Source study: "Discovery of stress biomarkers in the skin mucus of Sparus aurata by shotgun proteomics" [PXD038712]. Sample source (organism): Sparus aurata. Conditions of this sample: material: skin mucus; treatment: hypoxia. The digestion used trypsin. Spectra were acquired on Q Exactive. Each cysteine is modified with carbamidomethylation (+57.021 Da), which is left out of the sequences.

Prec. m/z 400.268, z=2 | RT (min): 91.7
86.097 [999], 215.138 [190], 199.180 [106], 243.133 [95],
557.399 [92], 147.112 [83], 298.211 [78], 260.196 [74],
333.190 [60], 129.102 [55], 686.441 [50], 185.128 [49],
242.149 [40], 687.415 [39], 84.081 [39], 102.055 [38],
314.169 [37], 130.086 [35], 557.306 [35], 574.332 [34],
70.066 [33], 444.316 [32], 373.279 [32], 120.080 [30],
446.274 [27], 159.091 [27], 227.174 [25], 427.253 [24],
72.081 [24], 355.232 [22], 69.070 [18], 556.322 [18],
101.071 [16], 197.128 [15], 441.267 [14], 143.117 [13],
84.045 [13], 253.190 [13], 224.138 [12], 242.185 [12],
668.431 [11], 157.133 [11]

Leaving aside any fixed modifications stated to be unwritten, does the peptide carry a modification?
No modification to report.

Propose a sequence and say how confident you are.
IELAILK
ID confidence: strong
Lower-ranked matches: LELALLK - very weak

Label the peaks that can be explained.
84.045 E-H2O immonium, 84.081 K-NH3 immonium, 86.097 L/I immonium, 102.055 E immonium, 129.102 y1-H2O, 130.086 y1-NH3, 147.112 y1, 157.133 internal LA-CO, 185.128 internal LA, 199.180 internal IL-CO, 215.138 a2, 227.174 internal IL, 242.185 y2-H2O, 243.133 b2, 260.196 y2, 298.211 internal LAI, 314.169 internal ELA, 373.279 y3, 427.253 b4, 444.316 y4, 557.399 y5, 668.431 y6-H2O, 686.441 y6

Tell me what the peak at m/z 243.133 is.
For m/z 243.133, the assignment is b2: the first 2 residues (IE), charge 1+.

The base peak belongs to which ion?
For m/z 86.097, the assignment is L/I immonium: the immonium ion of leucine or isoleucine.